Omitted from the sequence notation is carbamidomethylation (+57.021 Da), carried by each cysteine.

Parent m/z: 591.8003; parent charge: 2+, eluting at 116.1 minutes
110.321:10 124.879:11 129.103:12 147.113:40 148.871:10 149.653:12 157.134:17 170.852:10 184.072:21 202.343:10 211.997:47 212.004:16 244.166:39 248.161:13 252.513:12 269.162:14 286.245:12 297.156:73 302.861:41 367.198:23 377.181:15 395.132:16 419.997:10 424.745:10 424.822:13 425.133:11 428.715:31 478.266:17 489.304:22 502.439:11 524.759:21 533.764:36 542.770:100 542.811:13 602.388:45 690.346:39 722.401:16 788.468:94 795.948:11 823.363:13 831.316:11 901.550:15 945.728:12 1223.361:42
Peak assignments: y1+ 147.11; y2+ 248.16; y5+ 489.30; y6+ 602.39; y7+ 788.47; y8+ 901.55; b3+ 395.13; y1-H2O+ 129.10; b2-H3PO4+ 184.07; b3-H3PO4+ 297.16; precursor-H3PO4++ 542.81
Candidate: S[Phospho]NIWLAAVTK
Confidence in the match: confident, 99%
Mods: phosphorylation on S1; Error: +1.2 ppm; Bonds covered: 6 of 9; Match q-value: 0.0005; From protein: AP-2 complex subunit mu (AP2M1, Q96CW1); Residues: 61-70; Order not fixed by the main ion series: S1-N2, A6-V8

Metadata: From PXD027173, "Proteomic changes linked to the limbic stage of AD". This sample is of Homo sapiens origin. Recorded for this sample: material: brain tissue, entorhinal cortex; clinical group: Alzheimer's disease (Braak stage III-IV); extract: Fe(III)-IMAC phosphopeptide enrichment. The peptides come from proteins digested with trypsin. Mass spectrometer Q Exactive HF, fragmentation HCD.